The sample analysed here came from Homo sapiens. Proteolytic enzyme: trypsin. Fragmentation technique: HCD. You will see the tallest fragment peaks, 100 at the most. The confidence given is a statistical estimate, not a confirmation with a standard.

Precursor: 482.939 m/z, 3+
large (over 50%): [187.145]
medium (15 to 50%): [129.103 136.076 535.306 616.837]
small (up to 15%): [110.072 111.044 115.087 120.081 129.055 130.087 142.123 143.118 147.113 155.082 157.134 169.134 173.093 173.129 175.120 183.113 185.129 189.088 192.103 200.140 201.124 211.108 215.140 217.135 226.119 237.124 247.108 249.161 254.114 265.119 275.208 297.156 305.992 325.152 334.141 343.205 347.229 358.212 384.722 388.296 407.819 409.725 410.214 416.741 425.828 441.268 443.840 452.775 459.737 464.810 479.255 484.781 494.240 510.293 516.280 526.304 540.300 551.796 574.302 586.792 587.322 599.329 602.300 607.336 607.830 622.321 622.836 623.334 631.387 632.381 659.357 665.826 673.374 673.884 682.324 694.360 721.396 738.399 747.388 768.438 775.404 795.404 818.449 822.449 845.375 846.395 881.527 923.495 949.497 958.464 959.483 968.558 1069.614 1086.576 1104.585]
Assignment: TIYTSLHNELKK (prob. 0.99)
Modified residues: none; Formula: C65H107N17O20; Share of listed intensity explained: 62%; Bond coverage: 10 of 11; Taxon: Homo sapiens; Precursor neutral mass: 1445.795 Da; Order not fixed by the main ion series: N8-E9
Assigned peaks: 147.113 y1+, 275.208 y2+, 388.296 y3+, 631.387 y5+, 768.438 y6+, 384.722 y6++, 881.527 y7+, 441.268 y7++, 968.558 y8+, 484.781 y8++, 1069.614 y9+, 535.306 y9++, 616.837 y10++, 673.374 y11++, 215.140 b2+, 479.255 b4+, 129.103 y1-H2O+, 130.087 y1-NH3+, 526.304 y9-H2O++, 607.830 y10-H2O++, 187.145 a2+, 173.129 internal SL-CO, 183.113 internal SL-H2O, 189.088 internal TS, 201.124 internal SL, 237.124 internal YT-CO, 247.108 internal YT-H2O, 265.119 internal YT, 494.240 internal LHNE, 110.072 imm. H, 136.076 imm. Y